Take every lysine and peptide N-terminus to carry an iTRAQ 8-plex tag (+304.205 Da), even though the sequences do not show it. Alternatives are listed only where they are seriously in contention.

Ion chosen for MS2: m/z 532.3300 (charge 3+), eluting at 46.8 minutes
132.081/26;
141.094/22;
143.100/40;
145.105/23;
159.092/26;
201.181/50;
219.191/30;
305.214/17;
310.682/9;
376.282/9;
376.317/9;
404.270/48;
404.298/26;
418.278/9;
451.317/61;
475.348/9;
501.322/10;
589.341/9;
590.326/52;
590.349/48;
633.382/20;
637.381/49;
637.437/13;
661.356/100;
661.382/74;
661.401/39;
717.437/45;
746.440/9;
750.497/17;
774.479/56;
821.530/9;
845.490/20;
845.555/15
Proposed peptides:
1. VEGAIALWK (99%)
Calculated mass: 1593.9704 Da | Matched intensity: 46% | Cleavages seen: 7 of 8 | From protein: 4Fe-4S ferredoxin-type domain-containing protein (TEU_09035, A0A097QVG1) | Precursor neutral mass: 1593.968 Da | Stretches of unproven order: E2-G3
Peaks accounted for:
159.092 → imm(W)
305.214 → cleaved tag
310.682 → y2-NH3^2+
376.282 → a1
404.270 → b1
451.317 → y1
590.349 → b3
633.382 → a4
637.381 → y2
661.382 → b4
750.497 → y3
774.479 → b5
821.530 → y4
845.490 → b6

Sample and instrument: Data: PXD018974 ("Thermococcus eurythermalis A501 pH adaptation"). This one is from Thermococcus eurythermalis. The proteome of the piezophilic hyperthermophilic archaeon Thermococcus eurythermalis A501 was profiled to study cross-stress adaptation. This dataset covers pH adaptation: cells grown at low pH (pH 4) or high pH (pH 9), compared with optimal conditions (85°C, pH 7, 2.3% NaCl), with four replicate cultures per condition quantified by 8-plex iTRAQ. Recorded for this sample: strain: A501; material: cells; medium: Thermococcales rich medium; time: mid-exponential phase; mixed conditions: pH 4, pH 7 (control), pH 9; genome: CP008887-CP008888. Cleavage enzyme: trypsin. Spectra from TripleTOF 5600.